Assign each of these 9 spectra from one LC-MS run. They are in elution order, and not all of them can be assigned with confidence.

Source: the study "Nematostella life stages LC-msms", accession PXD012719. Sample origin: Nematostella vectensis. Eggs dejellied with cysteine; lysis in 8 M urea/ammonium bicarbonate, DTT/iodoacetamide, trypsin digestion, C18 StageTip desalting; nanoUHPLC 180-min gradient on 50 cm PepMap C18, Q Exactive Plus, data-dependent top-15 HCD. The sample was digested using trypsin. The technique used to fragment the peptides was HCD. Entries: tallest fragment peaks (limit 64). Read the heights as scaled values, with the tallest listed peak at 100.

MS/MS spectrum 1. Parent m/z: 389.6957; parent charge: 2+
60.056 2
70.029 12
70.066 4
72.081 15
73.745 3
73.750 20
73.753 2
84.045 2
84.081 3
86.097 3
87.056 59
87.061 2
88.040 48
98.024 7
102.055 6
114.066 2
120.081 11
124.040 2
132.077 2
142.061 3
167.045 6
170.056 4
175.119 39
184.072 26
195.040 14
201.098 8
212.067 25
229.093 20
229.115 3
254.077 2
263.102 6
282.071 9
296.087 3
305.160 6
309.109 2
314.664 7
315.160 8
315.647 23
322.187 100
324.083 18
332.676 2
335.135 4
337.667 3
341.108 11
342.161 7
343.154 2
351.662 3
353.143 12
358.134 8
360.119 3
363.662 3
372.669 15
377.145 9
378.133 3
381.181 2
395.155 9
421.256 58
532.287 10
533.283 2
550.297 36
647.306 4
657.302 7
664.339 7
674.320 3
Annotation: no assignments
Rank 1: unknown
Precursor neutral mass: 777.377 Da

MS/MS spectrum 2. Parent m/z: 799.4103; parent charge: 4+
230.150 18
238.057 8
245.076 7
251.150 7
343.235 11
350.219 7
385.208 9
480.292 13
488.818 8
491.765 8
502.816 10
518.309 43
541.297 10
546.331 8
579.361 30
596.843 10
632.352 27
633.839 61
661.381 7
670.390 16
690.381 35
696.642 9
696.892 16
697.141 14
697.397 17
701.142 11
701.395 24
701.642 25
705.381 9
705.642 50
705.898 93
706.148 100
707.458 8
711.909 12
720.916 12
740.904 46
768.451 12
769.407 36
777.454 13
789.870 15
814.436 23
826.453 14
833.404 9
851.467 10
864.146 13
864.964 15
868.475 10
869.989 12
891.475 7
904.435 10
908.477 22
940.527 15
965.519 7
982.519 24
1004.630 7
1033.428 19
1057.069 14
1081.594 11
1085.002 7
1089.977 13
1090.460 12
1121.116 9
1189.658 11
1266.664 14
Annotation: no assignments
Rank 1: no reliable match
Precursor neutral mass: 3193.612 Da

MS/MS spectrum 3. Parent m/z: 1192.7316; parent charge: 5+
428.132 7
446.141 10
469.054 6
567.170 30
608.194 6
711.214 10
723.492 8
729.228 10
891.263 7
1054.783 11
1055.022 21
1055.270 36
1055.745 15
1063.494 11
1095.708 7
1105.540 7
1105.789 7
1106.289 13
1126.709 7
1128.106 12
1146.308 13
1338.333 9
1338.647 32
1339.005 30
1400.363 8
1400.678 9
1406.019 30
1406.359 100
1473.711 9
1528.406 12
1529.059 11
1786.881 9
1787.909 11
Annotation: no assignments
Rank 1: no peptide assigned
Precursor neutral mass: 5958.622 Da

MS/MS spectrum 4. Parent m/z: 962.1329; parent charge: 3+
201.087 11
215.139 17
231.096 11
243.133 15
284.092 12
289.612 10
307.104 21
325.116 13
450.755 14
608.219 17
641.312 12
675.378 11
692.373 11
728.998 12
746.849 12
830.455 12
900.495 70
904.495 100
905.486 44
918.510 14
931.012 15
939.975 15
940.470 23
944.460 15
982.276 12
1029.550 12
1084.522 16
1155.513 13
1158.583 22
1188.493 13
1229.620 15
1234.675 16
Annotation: no assignments
Rank 1: unknown
Precursor neutral mass: 2883.377 Da

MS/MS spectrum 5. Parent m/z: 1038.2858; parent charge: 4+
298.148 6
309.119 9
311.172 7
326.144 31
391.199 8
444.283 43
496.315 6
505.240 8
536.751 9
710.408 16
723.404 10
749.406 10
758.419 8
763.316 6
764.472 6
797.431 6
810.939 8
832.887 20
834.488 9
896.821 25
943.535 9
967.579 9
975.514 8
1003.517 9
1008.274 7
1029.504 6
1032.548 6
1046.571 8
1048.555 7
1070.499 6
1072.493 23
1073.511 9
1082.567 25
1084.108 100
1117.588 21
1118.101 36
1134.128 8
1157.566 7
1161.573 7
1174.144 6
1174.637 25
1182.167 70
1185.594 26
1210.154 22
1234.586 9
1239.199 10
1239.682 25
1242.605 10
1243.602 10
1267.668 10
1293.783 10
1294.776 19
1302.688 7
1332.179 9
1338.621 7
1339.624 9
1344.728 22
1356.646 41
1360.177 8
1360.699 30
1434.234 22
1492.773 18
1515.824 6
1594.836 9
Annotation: no assignments
Rank 1: no reliable match
Precursor neutral mass: 4149.114 Da

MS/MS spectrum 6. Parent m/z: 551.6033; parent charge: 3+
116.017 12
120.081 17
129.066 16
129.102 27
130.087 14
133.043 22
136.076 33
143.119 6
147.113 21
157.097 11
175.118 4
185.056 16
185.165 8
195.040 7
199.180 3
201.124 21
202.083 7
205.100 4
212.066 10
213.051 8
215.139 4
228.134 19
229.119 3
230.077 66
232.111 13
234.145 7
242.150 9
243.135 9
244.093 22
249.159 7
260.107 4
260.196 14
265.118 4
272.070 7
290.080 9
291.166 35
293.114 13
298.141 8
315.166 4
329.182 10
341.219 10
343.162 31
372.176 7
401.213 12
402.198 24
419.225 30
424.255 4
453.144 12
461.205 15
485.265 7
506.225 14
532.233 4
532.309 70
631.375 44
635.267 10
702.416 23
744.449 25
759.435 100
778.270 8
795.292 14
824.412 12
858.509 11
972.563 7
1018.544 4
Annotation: no assignments
Rank 1: no confident match
Precursor neutral mass: 1651.788 Da

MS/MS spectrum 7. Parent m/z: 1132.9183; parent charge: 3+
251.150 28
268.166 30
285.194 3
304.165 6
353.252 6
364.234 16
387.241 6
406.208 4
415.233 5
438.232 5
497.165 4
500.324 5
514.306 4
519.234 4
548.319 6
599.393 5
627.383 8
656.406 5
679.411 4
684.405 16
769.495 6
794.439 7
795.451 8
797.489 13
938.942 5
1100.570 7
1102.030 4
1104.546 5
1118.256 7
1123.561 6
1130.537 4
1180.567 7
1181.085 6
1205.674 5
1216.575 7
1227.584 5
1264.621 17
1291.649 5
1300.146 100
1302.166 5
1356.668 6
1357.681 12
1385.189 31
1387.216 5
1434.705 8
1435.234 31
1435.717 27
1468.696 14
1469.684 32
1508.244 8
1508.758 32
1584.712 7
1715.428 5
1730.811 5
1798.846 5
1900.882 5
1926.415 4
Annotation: no assignments
Rank 1: none found
Precursor neutral mass: 3395.733 Da

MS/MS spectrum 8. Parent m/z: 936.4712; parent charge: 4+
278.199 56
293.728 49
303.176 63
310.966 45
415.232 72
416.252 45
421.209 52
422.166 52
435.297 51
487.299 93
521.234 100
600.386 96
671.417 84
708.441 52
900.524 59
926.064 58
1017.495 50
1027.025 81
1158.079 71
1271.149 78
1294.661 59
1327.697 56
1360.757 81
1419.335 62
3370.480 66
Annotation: no assignments
Rank 1: not identified
Precursor neutral mass: 3741.856 Da

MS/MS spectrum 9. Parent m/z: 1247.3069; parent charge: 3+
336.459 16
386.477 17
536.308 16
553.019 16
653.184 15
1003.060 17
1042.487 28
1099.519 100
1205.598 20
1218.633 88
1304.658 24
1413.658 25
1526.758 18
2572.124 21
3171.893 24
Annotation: 1042.49 y9; 1099.52 y10; 1413.66 y13; 1526.76 y14; 1218.63 y22++; 1304.66 b11; 536.31 int. PPELV
Rank 1: VDIQNPVFDYIPPELVNLFISNIGGNSPSYVYR
Estimated confidence: 0.60
Runners-up: n/a
Precursor neutral mass: 3738.899 Da